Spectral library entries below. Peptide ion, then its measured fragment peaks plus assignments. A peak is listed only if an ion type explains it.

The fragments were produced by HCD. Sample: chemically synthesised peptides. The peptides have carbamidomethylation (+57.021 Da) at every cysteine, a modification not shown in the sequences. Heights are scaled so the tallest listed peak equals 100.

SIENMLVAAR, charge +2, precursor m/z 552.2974
173.129 [98] = a2
201.123 [73] = b2
284.197 [15] = int. LVA
317.193 [30] = y3
330.166 [14] = b3
416.261 [25] = y4
529.346 [49] = y5
660.386 [21] = y6
774.429 [48] = y7
886.442 [19] = y8-NH3
903.470 [100] = y8
912.450 [45] = b9-NH3
Match confidence: firm, 99%